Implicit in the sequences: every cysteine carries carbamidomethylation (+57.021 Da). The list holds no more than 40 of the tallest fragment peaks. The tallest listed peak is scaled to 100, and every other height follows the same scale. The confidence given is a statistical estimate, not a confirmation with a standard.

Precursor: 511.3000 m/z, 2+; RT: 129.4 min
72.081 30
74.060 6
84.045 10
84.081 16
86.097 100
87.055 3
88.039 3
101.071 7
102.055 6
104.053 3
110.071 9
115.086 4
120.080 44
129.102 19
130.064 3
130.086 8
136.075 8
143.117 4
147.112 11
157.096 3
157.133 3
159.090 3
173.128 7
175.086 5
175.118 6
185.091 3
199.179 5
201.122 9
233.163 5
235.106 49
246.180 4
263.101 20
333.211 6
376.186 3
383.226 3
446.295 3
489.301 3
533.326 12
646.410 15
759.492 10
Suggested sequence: DFLLSLSVK, probability 99%
Formula: C48H80N10O14
Calculated monoisotopic mass: 1020.5855 Da
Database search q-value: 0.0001
Protein match: Mono-ADP ribosylhydrolase 1 (MACROD1, A0A671X5Q7)
Species: Sparus aurata
Precursor neutral mass: 1020.585 Da
Ions assigned:
147.112,y1
246.180,y2
333.211,y3
446.295,y4
533.326,y5
646.410,y6
759.492,y7
263.101,b2
376.186,b3
129.102,y1-H2O
130.086,y1-NH3
88.039,a1
235.106,a2
173.128,int(LS-CO)
201.122,int(LS)
72.081,imm V
84.081,imm K-NH3
86.097,imm L/I
120.080,imm F

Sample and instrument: Sample origin: Sparus aurata. Sample details: material: skin mucus; treatment: hypoxia. The protease used was trypsin. Acquired on Q Exactive.